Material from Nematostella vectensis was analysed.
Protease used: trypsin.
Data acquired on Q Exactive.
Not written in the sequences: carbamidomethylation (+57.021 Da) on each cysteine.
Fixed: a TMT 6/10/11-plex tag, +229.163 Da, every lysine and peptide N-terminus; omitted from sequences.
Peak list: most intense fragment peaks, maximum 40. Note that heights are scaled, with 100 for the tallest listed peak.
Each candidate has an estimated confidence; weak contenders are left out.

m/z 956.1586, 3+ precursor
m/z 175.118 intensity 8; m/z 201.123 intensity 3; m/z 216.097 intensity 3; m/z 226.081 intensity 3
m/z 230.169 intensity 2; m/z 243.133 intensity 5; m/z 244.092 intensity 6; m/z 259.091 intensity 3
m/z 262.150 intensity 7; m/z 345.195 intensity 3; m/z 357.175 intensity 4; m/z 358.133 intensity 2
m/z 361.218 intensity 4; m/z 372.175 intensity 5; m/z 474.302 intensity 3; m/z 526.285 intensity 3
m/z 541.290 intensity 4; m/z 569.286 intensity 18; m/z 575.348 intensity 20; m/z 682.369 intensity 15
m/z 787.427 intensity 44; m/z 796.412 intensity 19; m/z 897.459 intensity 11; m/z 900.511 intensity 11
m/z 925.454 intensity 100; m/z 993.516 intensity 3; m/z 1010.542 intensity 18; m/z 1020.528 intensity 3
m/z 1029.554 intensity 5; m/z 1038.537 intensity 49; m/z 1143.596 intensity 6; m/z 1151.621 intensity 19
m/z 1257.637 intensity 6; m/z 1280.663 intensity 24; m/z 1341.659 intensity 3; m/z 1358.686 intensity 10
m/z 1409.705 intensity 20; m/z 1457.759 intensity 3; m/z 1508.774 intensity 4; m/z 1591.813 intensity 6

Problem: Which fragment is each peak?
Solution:
175.118 → y1
201.123 → int(VT)
216.097 → int(TN)
226.081 → int(NE-H2O)
230.169 → intact tag
243.133 → int(EI)
244.092 → int(NE)
259.091 → int(EE)
262.150 → y2
345.195 → b1
357.175 → int(INE)
358.133 → int(NNE)
361.218 → y3
372.175 → int(LEE)
474.302 → y4
526.285 → int(PDTLV)
541.290 → a3
569.286 → b3
575.348 → y5
682.369 → b4
787.427 → y7
796.412 → b5
897.459 → a6
900.511 → y8
925.454 → b6
1010.542 → a7
1020.528 → b7-H2O
1029.554 → y9
1038.537 → b7
1143.596 → y10
1151.621 → b8
1257.637 → y11
1280.663 → b9
1341.659 → y12-NH3
1358.686 → y12
1409.705 → b10
1457.759 → y13
1508.774 → b11
1591.813 → b12-H2O

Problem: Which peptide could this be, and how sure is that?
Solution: DSHINEILEEVTNNEIPDTLVSR [high, 99%]

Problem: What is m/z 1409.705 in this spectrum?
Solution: Peak at m/z 1409.705, assigned b10: the first 10 residues (DSHINEILEE), charge 1+.

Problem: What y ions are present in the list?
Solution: y1, y2, y3, y4, y5, y7, y8, y9, y10, y11, y12 and y13.